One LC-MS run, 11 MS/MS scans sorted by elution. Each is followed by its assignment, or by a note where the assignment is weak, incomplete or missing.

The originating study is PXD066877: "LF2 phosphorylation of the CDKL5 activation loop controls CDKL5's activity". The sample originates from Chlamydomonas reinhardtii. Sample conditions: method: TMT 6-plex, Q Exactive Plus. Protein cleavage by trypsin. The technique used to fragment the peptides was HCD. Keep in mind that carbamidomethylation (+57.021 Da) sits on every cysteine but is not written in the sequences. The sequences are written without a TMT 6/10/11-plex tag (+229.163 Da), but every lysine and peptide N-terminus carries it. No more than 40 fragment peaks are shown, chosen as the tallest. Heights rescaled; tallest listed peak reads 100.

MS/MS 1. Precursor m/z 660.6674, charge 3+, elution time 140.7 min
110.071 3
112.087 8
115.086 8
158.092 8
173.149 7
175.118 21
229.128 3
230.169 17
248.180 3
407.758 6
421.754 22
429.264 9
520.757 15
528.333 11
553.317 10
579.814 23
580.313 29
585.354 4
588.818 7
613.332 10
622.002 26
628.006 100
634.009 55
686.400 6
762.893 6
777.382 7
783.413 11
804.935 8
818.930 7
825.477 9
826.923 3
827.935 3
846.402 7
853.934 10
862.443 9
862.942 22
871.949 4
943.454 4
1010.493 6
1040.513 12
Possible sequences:
  GAAVGTRPPS(ph)GTTSGGAAR [98%]
Ions assigned: 112.087: R-NH3 immonium, 158.092: y1-NH3, 175.118: y1, 229.128: y2-NH3, 230.169: tag ion, 421.754: b7++, 429.264: b3, 520.757: y12-H3PO4++, 528.333: b4, 553.317: b10-H3PO4++, 585.354: b5, 628.006: precursor-H3PO4+++, 686.400: b6, 762.893: y17-H3PO4++, 777.382: y9, 783.413: b16-H3PO4++, 818.930: b17-H3PO4++, 825.477: b7-NH3, 846.402: y10-H3PO4, 943.454: y11-H3PO4, 1040.513: y12-H3PO4

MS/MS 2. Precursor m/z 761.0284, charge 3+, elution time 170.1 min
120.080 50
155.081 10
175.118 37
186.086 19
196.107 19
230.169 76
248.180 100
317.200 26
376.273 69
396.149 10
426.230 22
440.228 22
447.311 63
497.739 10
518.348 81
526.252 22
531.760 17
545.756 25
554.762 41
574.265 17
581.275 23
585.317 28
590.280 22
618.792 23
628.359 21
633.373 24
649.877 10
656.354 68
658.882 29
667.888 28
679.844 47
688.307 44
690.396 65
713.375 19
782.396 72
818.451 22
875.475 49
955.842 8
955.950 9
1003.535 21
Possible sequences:
  SPGGGAGS(ph)PN(deam)GGAGAGGAGDAAK isolated at M+1 [90%]
Ions assigned: 155.081: int(PG), 186.086: int(GGA), 230.169: tag ion, 317.200: b1, 376.273: y1, 447.311: y2, 518.348: y3, 585.317: b5, 628.359: a6, 633.373: y4, 656.354: b6, 690.396: y5, 713.375: b7, 782.396: b8-H3PO4, 818.451: y7, 875.475: y8, 1003.535: y10

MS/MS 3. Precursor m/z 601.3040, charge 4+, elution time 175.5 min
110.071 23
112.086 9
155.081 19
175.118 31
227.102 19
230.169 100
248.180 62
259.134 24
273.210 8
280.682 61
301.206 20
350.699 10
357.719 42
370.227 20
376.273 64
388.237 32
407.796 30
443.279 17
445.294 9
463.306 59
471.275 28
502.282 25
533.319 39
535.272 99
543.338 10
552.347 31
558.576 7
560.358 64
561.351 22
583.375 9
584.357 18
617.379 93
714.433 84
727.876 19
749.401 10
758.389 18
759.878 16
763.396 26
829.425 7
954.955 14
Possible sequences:
  ASM(ox)PEDS(ph)SKEAPGPSK isolated at M+1 [55%]
  ASM(ox)PEDSS(ph)KEAPGPSK isolated at M+1 [40%]
Ions assigned for the first candidate: 155.081: int(PG), 227.102: int(PE), 230.169: tag ion, 273.210: a1, 280.682: y3++, 301.206: b1, 357.719: y5++, 370.227: b2-H2O, 376.273: y1, 388.237: b2, 445.294: y2-H2O, 463.306: y2, 471.275: b3-CH4SO, 535.272: b3, 560.358: y3, 617.379: y4, 714.433: y5, 759.878: b10-H3PO4++, 763.396: y10++

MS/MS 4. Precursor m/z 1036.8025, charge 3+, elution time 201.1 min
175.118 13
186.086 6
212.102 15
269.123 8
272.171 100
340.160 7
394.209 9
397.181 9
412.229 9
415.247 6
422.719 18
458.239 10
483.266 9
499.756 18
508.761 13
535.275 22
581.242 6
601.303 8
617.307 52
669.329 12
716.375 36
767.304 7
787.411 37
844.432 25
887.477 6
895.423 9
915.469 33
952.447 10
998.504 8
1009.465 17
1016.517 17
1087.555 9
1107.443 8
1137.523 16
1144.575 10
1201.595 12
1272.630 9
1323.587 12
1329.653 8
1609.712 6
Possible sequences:
  NASDVAGATAGGAGAGTGAGEGAGGPEGEAGT(ph)PR isolated at M+1 [99%]
Ions assigned: 175.118: y1, 186.086: int(AGG), 212.102: int(GGP), 272.171: y2, 412.229: y4-H3PO4, 415.247: b2, 483.266: y5-H3PO4, 581.242: y5, 617.307: b4, 669.329: y7-H3PO4, 716.375: b5, 767.304: y7, 787.411: b6, 844.432: b7, 887.477: a8, 895.423: y9-H3PO4, 915.469: b8, 952.447: y10-H3PO4, 998.504: b9-H2O, 1009.465: y11-H3PO4, 1016.517: b9, 1087.555: b10, 1107.443: y11, 1137.523: y13-H3PO4, 1144.575: b11, 1201.595: b12, 1272.630: b13, 1323.587: y15-H3PO4, 1329.653: b14, 1609.712: y19-H3PO4

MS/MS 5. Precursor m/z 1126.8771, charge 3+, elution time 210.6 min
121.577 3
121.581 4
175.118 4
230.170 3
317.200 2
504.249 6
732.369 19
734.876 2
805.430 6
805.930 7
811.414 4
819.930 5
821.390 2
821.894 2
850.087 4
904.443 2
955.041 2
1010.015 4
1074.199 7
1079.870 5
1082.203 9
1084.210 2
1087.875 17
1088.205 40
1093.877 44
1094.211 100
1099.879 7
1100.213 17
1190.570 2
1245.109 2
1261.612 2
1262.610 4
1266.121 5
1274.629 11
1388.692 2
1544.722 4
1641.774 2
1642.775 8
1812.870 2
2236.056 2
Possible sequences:
  SSGVGDRRPS(ph)Q(deam)EGLPGPEASQASLAESQGGR isolated at M+1 [55%]
  SSGVGDRRPS(ph)QEGLPGPEASQASLAESQGGR isolated at M+2 [30%]
Ions assigned for the first candidate: 175.118: y1, 230.170: tag ion, 317.200: b1, 504.249: y5, 732.369: b6, 821.390: y17++, 821.894: y17++ isotope, 904.443: y9, 1093.877: precursor-H3PO4+++, 1094.211: precursor-H3PO4+++ isotope, 1190.570: y12, 1261.612: y13, 1262.610: y13 isotope, 1274.629: y25-H3PO4++, 1388.692: b26-H3PO4++, 1544.722: y16, 1641.774: y17, 1642.775: y17 isotope

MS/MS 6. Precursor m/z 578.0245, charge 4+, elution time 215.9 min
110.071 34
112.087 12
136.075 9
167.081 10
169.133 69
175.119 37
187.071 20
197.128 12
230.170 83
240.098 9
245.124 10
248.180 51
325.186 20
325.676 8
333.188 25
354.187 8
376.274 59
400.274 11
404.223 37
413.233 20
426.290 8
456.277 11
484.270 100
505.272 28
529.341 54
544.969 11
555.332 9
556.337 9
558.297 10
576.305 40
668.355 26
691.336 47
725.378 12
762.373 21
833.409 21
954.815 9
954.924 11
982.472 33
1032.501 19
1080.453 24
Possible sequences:
  GGS(ph)APSGEQPVAGAAADATAASR isolated at M+1 [98%]
Ions assigned: 112.087: R-NH3 immonium, 169.133: int(PV-CO), 175.119: y1, 187.071: int(GE), 197.128: int(PV), 230.170: tag ion, 245.124: y2-NH3, 325.186: int(QPV), 333.188: y3, 404.223: y4, 413.233: b3-H3PO4, 484.270: b4-H3PO4, 505.272: y5, 558.297: y6-H2O, 576.305: y6, 668.355: b6-H3PO4, 691.336: y7, 725.378: b7-H3PO4, 762.373: y8, 833.409: y9, 982.472: b9-H3PO4, 1032.501: y12, 1080.453: b9

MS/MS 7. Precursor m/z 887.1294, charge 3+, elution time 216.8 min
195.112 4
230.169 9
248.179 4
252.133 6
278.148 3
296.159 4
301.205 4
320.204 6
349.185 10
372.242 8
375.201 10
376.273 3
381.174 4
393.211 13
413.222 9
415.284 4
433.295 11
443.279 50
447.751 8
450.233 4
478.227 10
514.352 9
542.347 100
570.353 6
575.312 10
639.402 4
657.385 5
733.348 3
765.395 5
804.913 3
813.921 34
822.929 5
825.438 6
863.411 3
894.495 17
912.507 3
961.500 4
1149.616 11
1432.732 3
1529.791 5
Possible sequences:
  AAAVPPPTPPGPEPSAPS(ph)ASHGK isolated at M+1 [85%]
  AAAVPPPTPPGPEPS(ph)APSASHGK isolated at M+1 [15%]
Ions assigned for the first candidate: 195.112: int(PP), 230.169: tag ion, 252.133: int(PPG), 278.148: int(PPT-H2O), 296.159: int(PPT), 301.205: b1, 349.185: int(PPGP), 372.242: b2, 376.273: y1, 381.174: int(PGPE), 393.211: int(PPPT), 415.284: a3, 433.295: y2, 443.279: b3, 447.751: y7-H3PO4++, 450.233: int(PTPPG), 478.227: int(PPGPE), 514.352: a4, 542.347: b4, 570.353: y3, 575.312: y10-H3PO4++, 639.402: b5, 657.385: y4, 765.395: y14-H3PO4++, 813.921: y15-H3PO4++, 894.495: y7-H3PO4, 961.500: y18-H3PO4++, 1149.616: y10-H3PO4, 1432.732: y13-H3PO4, 1529.791: y14-H3PO4

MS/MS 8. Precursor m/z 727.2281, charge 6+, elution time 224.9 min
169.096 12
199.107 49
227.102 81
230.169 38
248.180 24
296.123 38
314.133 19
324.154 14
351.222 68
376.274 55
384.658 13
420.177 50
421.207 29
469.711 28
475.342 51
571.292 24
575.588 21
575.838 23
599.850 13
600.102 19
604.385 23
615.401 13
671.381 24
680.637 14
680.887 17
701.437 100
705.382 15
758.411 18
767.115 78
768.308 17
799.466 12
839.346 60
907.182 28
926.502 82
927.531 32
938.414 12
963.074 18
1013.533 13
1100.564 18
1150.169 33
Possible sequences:
  LREPDEGSKPKPPPT(ph)PPPEPESVAEPEPEVK isolated at M+2 [50%]
  LREPDEGSKPKPPPTPPPEPES(ph)VAEPEPEVK isolated at M+2 [5%]
Ions assigned for the first candidate: 230.169: tag ion, 296.123: int(PES-H2O), 314.133: int(PES), 324.154: int(PPE), 351.222: y4++, 376.274: y1, 421.207: int(PPPE), 475.342: y2, 604.385: y3, 701.437: y4, 927.531: y6, 963.074: b11++, 1150.169: b15-H3PO4++

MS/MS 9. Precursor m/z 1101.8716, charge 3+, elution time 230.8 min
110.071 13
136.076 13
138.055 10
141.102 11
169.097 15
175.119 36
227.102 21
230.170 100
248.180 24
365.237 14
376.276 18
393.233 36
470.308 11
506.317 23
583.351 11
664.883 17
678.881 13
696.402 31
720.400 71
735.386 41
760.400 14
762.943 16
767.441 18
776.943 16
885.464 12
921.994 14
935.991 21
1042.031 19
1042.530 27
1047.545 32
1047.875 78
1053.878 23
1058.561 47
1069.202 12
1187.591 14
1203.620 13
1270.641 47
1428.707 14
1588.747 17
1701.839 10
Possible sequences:
  YIGGDKTYT(ph)ICGTPDYQAPEVIM(ox)R isolated at M+1 [85%]
Ions assigned: 136.076: Y immonium, 175.119: y1, 230.170: tag ion, 365.237: a1, 393.233: b1, 470.308: y4-CH4SO, 506.317: b2, 678.881: b8++, 696.402: y6-CH4SO, 720.400: b9-H3PO4++, 735.386: b5, 760.400: y6, 767.441: y7-CH4SO, 776.943: b10-H3PO4++, 885.464: b12-H3PO4++, 935.991: b13-H3PO4++, 1042.031: b15-H3PO4++, 1042.530: b15-H3PO4++ isotope, 1058.561: y9-CH4SO, 1187.591: b17-H3PO4++, 1270.641: y11-CH4SO, 1428.707: y13-CH4SO, 1588.747: y14-CH4SO

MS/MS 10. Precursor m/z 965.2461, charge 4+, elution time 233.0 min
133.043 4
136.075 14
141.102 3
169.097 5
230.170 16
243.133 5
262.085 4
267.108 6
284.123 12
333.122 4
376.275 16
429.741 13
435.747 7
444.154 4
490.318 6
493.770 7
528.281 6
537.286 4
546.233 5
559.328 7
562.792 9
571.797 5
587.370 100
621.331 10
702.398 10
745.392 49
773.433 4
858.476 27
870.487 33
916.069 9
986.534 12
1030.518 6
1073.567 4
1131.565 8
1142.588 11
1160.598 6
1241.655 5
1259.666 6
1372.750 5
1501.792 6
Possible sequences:
  ITDADIQSSVLEIM(ox)GQNVSTTYITCPADPNK isolated at M+2 [95%]
Ions assigned: 133.043: C(cam) immonium, 136.075: Y immonium, 141.102: int(PA-CO), 169.097: int(PA), 230.170: tag ion, 243.133: int(LE), 262.085: int(TC), 284.123: int(PAD), 333.122: int(M(ox)GQ), 376.275: y1, 435.747: y6++, 444.154: int(CPAD), 490.318: y2, 559.328: b3, 587.370: y3, 702.398: y4, 745.392: b5, 773.433: y5, 858.476: b6, 870.487: y6, 986.534: b7, 1030.518: y7, 1073.567: b8, 1131.565: y8, 1142.588: b9-H2O, 1160.598: b9, 1241.655: b10-H2O, 1259.666: b10, 1372.750: b11, 1501.792: b12

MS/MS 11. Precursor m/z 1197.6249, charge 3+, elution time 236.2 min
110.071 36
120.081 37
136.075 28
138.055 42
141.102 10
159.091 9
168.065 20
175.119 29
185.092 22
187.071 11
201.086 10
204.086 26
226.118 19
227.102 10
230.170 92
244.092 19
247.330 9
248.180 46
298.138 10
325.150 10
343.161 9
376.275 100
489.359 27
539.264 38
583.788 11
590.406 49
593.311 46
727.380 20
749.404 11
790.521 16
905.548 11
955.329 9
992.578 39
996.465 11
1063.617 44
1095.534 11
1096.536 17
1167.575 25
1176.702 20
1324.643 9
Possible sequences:
  TFN(deam)GVCSVASATTVTGTTNEALLASDTVTLK isolated at M+2 [90%]
Ions assigned: 120.081: F immonium, 201.086: int(EA), 230.170: tag ion, 244.092: int(NE), 376.275: y1, 489.359: y2, 590.406: y3, 593.311: b3, 749.404: b5, 790.521: y5, 905.548: y6, 992.578: y7, 996.465: b7, 1063.617: y8, 1095.534: b8, 1096.536: b8 isotope, 1176.702: y9, 1324.643: b11